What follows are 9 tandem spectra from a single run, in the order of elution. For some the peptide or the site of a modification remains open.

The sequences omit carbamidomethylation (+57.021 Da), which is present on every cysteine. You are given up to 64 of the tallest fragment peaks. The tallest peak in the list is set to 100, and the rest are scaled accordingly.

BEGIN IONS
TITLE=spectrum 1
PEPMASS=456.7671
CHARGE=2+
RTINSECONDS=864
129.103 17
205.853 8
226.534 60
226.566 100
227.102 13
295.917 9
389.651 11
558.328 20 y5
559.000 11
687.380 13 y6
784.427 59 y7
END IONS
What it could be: {"KPELVNGR": "good, 90%"}
Chemical formula: C39H69N13O12
Order not shown by the fragments: L4-R8

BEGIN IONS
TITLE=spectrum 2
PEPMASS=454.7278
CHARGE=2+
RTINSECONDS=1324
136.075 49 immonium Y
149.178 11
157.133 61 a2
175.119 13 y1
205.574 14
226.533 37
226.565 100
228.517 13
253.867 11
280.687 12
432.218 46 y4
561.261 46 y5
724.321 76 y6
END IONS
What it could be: {"ALYEAGER": "good, 95%"}
Chemical formula: C39H61N11O14
Order not shown by the fragments: A1-L2, A5-E7

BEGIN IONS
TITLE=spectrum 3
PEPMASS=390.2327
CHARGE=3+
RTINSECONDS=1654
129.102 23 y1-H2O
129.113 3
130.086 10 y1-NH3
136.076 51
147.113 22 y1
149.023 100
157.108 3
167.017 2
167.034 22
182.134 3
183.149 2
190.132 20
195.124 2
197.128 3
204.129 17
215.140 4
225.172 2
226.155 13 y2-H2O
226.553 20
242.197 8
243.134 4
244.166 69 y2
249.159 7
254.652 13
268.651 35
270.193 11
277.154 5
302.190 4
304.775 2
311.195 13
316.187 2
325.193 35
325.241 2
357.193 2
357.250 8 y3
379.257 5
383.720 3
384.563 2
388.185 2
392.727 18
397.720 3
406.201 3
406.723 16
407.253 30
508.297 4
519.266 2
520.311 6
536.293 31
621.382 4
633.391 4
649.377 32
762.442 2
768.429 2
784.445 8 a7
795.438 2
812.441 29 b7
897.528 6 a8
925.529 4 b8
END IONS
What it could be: {"ILDVLEEIPK": "good, 90%"}
Chemical formula: C54H93N11O17
Order not shown by the fragments: I1-E7

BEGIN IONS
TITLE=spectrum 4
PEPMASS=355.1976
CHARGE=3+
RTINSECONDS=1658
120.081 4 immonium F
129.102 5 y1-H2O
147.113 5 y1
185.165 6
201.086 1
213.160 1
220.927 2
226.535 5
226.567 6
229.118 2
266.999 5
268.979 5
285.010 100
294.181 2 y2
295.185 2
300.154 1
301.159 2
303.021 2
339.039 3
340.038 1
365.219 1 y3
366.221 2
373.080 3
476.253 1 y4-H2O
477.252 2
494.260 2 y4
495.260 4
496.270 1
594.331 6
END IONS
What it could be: {"KSPEKEAFK": "good, 85%"}
Chemical formula: C48H78N12O15
Order not shown by the fragments: K1-K5

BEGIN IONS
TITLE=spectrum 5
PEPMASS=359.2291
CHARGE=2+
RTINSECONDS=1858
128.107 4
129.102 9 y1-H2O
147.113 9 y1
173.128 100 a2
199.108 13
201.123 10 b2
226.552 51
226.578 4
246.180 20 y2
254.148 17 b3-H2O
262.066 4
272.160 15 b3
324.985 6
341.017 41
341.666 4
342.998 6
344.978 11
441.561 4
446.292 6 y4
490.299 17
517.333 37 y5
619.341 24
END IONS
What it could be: {"SIASIVK": "tentative, 50%"}

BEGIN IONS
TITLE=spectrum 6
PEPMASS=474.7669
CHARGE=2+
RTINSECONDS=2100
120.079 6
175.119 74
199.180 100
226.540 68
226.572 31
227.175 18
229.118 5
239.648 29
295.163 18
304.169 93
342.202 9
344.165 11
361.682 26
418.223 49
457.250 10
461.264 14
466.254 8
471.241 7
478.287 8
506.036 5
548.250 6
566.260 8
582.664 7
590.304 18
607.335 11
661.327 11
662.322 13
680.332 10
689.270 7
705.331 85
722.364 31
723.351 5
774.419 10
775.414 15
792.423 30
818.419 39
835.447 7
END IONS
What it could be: unknown

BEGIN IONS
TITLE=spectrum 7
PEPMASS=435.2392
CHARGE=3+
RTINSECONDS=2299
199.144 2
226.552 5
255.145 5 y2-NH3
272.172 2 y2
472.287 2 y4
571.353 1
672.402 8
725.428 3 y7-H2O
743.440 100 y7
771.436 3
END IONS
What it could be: {"MEAKTLGTVTPR": "fair, 75%"}

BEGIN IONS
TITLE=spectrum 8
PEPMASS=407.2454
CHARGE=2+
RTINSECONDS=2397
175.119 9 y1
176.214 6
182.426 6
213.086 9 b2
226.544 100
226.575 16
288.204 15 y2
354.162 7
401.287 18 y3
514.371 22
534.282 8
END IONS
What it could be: {"(pyro)-QTLSILR": "fair, 75%"}

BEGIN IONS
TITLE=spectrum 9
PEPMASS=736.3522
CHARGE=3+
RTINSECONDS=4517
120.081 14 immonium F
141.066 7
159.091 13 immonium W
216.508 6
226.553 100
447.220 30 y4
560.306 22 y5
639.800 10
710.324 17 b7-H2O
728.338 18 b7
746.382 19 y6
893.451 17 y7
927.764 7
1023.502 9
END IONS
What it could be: {"EGFGHLSPTGTTEFWLGNEK": "good, 90%"}
Chemical formula: C100H143N25O32
Order not shown by the fragments: E1-S7, P8-E13, G17-K20

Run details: Protease used: trypsin. The measurements were made on Orbitrap Exploris 480.